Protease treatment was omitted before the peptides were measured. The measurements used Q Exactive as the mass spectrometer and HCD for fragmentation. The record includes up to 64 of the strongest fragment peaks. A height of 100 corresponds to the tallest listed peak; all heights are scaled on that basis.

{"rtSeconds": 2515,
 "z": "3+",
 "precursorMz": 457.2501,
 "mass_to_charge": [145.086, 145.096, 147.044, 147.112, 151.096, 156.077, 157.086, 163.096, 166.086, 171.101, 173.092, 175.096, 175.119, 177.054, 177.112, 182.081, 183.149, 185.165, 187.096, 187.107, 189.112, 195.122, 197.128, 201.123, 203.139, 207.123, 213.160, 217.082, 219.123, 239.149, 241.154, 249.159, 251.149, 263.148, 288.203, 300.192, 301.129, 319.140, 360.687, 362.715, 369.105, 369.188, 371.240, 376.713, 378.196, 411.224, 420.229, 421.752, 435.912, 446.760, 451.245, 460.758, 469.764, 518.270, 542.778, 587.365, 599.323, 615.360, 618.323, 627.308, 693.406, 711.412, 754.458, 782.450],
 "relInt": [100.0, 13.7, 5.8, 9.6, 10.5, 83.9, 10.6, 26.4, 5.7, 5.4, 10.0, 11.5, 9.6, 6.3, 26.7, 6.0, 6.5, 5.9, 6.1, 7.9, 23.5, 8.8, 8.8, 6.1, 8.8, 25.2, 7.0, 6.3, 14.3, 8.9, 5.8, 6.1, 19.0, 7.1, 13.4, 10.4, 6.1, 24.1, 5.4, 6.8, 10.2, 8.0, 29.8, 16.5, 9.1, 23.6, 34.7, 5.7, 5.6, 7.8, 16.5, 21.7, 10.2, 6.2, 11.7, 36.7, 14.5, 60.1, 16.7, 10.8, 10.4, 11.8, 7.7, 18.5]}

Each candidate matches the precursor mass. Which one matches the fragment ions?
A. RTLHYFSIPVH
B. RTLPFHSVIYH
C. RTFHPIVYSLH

Select B (RTLPFHSVIYH). b and y ions matched: 2 for A, 9 for B and 3 for C.

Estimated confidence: 99%
Fragment ions: 156.077 [y(1)], 300.192 [internal SVI], 301.129 [y(2)-H2O], 319.140 [y(2)], 369.188 [y(6)-H2O++], 371.240 [b(3)], 376.713 [b(6)++], 378.196 [y(6)++], 411.224 [b(7)-H2O++], 420.229 [b(7)++], 451.245 [precursor-H2O+++], 460.758 [b(8)-H2O++], 469.764 [b(8)++], 587.365 [a(5)], 599.323 [b(10)-NH3++], 615.360 [b(5)], 618.323 [y(5)]